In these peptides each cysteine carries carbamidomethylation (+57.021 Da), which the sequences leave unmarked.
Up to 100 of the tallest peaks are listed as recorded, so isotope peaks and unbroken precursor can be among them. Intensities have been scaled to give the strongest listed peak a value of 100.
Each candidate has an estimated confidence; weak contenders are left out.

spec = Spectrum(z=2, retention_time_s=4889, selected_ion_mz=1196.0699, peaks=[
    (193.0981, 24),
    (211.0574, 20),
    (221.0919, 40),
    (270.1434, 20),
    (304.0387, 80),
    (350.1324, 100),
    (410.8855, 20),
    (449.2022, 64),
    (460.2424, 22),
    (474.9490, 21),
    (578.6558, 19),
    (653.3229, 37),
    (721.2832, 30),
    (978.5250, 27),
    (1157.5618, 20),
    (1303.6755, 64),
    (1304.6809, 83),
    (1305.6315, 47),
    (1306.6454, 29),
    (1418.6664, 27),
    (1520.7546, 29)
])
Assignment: GYEVIYM(ox)TDPIDEYAVQQLK
Confidence in the match: 90%
Mass error: -4.2 ppm
Matched intensity: 49%
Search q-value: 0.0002
Protein match: Heat shock protein HSP90 (HSP90, A0A125YVB7)
Protein's organism: Toxoplasma gondii
Neutral mass: 2390.125 Da
Residues the ladder does not order: G1-Y2, I5-D9, P10-D12, E13-K20
Fragment assignments: 350.1324 b(3) | 1304.6809 y(11) 13C | 449.2022 b(4) | 1303.6755 y(11) | 221.0919 b(2) | 978.5250 y(8) | 193.0981 a(2)

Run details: This sample is of Toxoplasma gondii origin. Digestion of the proteins employed trypsin. Analysis was carried out on Q Exactive HF.